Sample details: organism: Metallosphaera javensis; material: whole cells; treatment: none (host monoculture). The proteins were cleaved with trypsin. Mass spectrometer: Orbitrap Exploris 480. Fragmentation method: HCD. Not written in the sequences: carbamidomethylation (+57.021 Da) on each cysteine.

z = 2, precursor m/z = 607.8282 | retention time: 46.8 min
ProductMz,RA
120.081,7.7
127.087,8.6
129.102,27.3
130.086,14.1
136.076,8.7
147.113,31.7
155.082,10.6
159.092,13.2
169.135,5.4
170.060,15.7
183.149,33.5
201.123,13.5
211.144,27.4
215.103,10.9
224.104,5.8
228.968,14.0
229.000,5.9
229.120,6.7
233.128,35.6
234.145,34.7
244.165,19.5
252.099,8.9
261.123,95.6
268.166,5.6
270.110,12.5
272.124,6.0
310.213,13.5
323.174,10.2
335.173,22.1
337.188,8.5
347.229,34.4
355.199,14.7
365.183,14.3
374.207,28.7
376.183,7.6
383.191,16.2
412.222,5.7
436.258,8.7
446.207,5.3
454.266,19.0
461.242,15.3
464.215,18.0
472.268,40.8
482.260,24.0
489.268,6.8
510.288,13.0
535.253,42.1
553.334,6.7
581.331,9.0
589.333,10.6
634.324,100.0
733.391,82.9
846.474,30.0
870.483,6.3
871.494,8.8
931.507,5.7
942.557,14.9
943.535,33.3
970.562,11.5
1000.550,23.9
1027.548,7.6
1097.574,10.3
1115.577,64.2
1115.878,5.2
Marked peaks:
  147.113 y1
  335.173 y3
  464.215 y4
  535.253 y5
  634.324 y6
  733.391 y7
  846.474 y8
  943.535 y9
  472.268 y9++
  1000.550 y10
  1115.577 y11
  215.103 b2
  272.124 b3
  482.260 b5
  581.331 b6
  129.102 y1-H2O
  130.086 y1-NH3
  261.123 y2-NH3
  446.207 y4-H2O
  1097.574 y11-H2O
  454.266 a5
  553.334 a6
  127.087 GP-CO internal
  155.082 GP internal
  183.149 PL-CO internal
  211.144 PL internal
  268.166 GPL internal
  270.110 N[Deamidated]GP internal
  310.213 PLV internal
  383.191 N[Deamidated]GPL internal
Putative IDs:
* VN[Deamidated]GPLVVAEGMK - near certain, 99%
Formula: C53H91N13O17S
Calculated monoisotopic mass: 1213.6377 Da
Share of listed intensity explained: 66%
Bonds covered: 10 of 11
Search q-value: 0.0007
Measured neutral mass: 1213.642 Da